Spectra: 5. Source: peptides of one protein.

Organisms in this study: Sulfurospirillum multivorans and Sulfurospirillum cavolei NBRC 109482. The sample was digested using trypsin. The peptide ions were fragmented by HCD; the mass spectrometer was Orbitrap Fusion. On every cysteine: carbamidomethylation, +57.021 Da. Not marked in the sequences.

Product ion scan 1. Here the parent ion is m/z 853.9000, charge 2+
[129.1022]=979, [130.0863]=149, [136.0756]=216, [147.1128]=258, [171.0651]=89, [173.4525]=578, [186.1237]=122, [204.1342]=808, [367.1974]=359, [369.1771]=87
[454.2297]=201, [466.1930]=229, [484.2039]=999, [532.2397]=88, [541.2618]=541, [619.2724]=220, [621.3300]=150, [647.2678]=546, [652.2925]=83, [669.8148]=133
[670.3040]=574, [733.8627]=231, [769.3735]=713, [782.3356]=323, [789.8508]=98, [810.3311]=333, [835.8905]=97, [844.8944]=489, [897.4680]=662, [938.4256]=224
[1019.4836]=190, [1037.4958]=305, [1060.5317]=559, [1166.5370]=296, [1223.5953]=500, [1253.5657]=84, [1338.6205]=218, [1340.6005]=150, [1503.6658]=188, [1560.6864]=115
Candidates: {"[Gln->pyro-Glu]-QEKDYYKVESSYGK": "almost certain, 99%"}
What each peak is:
  147.1128 y1
  204.1342 y2
  367.1974 y3
  454.2297 y4
  541.2618 y5
  670.3040 y6
  769.3735 y7
  897.4680 y8
  1060.5317 y9
  1223.5953 y10
  1338.6205 y11
  669.8148 y11(2+)
  733.8627 y12(2+)
  369.1771 b3
  484.2039 b4
  647.2678 b5
  810.3311 b6
  938.4256 b7
  1037.4958 b8
  1166.5370 b9
  1253.5657 b10
  1340.6005 b11
  1503.6658 b12
  1560.6864 b13
  129.1022 y1-H2O
  130.0863 y1-NH3
  186.1237 y2-H2O
  652.2925 y6-H2O
  466.1930 b4-H2O
  1019.4836 b8-H2O
  619.2724 a5
  782.3356 a6
  844.8944 precursor-H2O(2+)
  136.0756 immonium Y

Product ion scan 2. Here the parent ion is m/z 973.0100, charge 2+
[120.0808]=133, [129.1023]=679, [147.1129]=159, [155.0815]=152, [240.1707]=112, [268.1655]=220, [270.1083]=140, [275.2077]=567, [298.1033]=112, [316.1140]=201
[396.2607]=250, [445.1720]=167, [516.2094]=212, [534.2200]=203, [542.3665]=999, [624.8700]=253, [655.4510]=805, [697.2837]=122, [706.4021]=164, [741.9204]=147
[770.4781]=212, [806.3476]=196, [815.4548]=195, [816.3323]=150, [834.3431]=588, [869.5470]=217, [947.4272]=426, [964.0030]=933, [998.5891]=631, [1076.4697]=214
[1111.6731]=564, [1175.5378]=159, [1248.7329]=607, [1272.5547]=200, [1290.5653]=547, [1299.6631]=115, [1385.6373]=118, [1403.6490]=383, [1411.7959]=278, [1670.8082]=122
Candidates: {"EGEFAYHIEVDLPGIKK": "almost certain, 99%"}
What each peak is:
  147.1129 y1
  275.2077 y2
  542.3665 y5
  655.4510 y6
  770.4781 y7
  869.5470 y8
  998.5891 y9
  1111.6731 y10
  1248.7329 y11
  624.8700 y11(2+)
  1411.7959 y12
  706.4021 y12(2+)
  741.9204 y13(2+)
  815.4548 y14(2+)
  316.1140 b3
  534.2200 b5
  697.2837 b6
  834.3431 b7
  947.4272 b8
  1076.4697 b9
  1175.5378 b10
  1290.5653 b11
  1403.6490 b12
  1670.8082 b15
  129.1023 y1-H2O
  298.1033 b3-H2O
  445.1720 b4-H2O
  516.2094 b5-H2O
  816.3323 b7-H2O
  1272.5547 b11-H2O
  1385.6373 b12-H2O
  806.3476 a7
  964.0030 precursor-H2O(2+)
  155.0815 int(PG)
  268.1655 int(LPG)
  396.2607 int(PGIK)
  120.0808 immonium F

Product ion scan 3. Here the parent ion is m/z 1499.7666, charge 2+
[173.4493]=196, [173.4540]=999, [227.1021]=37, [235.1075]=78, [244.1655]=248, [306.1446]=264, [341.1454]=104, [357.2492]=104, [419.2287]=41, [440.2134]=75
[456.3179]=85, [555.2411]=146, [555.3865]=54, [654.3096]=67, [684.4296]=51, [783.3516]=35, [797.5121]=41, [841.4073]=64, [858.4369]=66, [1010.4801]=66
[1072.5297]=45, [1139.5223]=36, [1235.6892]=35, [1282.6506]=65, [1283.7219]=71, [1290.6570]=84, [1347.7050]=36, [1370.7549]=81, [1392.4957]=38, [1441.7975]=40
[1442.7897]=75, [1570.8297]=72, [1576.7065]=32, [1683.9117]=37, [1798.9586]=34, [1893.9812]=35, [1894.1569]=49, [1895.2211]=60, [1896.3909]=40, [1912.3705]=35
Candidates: {"SFALPENVDVENIEASSENGVLEVVLPK": "almost certain, 99%"}
What each peak is:
  244.1655 y2
  357.2492 y3
  456.3179 y4
  555.3865 y5
  684.4296 y6
  797.5121 y7
  1283.7219 y12
  1370.7549 y13
  1441.7975 y14
  1570.8297 y15
  1683.9117 y16
  1290.6570 y24(2+)
  235.1075 b2
  306.1446 b3
  419.2287 b4
  858.4369 b8
  1072.5297 b10
  841.4073 b8-NH3
  341.1454 int(PEN)
  440.2134 int(PENV)
  555.2411 int(PENVD)
  654.3096 int(PENVDV)

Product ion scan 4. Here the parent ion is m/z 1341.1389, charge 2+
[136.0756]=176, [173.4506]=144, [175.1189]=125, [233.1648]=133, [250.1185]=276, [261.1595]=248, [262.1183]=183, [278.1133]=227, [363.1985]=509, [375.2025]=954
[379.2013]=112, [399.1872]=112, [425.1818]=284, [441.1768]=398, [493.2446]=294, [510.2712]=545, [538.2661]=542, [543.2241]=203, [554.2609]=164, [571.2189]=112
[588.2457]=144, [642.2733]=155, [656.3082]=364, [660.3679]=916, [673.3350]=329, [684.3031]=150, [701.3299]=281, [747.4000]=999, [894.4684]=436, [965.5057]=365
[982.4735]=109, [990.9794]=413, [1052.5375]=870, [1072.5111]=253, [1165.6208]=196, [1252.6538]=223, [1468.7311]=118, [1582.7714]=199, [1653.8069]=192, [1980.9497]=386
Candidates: {"LFNYYPTEANESSISAFSPTVSTR": "almost certain, 99%"}
What each peak is:
  175.1189 y1
  363.1985 y3
  660.3679 y6
  747.4000 y7
  894.4684 y8
  965.5057 y9
  1052.5375 y10
  1165.6208 y11
  1252.6538 y12
  1468.7311 y14
  1582.7714 y15
  1653.8069 y16
  1980.9497 y19
  990.9794 y19(2+)
  1072.5111 y20(2+)
  261.1595 b2
  375.2025 b3
  538.2661 b4
  701.3299 b5
  982.4735 y19-NH3(2+)
  684.3031 b5-NH3
  233.1648 a2
  510.2712 a4
  673.3350 a5
  250.1185 int(NY-CO)
  262.1183 int(FN)
  278.1133 int(NY)
  399.1872 int(PTEA)
  425.1818 int(FNY)
  441.1768 int(NYY)
  588.2457 int(FNYY)
  642.2733 int(PTEANE)
  136.0756 immonium Y

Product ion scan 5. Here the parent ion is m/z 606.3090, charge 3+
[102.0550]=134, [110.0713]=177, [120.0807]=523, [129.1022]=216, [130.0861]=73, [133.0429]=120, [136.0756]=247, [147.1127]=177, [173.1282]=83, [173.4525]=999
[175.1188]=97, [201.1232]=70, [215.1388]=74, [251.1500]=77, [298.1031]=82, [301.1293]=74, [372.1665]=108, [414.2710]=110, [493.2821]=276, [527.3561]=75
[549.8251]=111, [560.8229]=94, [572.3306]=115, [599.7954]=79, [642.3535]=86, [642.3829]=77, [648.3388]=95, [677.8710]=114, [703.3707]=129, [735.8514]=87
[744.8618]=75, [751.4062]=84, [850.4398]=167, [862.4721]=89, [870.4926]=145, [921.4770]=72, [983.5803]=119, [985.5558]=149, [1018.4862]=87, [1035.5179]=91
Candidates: {"EGEFAYHIEVDLPGIK": "almost certain, 99%"}
What each peak is:
  147.1127 y1
  414.2710 y4
  527.3561 y5
  642.3829 y6
  870.4926 y8
  983.5803 y9
  560.8229 y10(2+)
  642.3535 y11(2+)
  677.8710 y12(2+)
  751.4062 y13(2+)
  129.1022 y1-H2O
  130.0861 y1-NH3
  298.1031 b3-H2O
  102.0550 a1
  372.1665 int(AYH)
  110.0713 immonium H
  120.0807 immonium F
  136.0756 immonium Y

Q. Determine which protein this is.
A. Heat shock protein Hsp20 (SMUL_0547, A0AA86AL32, Sulfurospirillum multivorans).

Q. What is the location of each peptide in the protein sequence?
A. LFNYYPTEANESSISAFSPTVSTR (19-42), EGEFAYHIEVDLPGIK (43-58), EGEFAYHIEVDLPGIKK (43-59), QEKDYYKVESSYGK (84-97), SFALPENVDVENIEASSENGVLEVVLPK (101-128).

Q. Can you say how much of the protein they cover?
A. Coverage by residue: 83 of 142 (58%).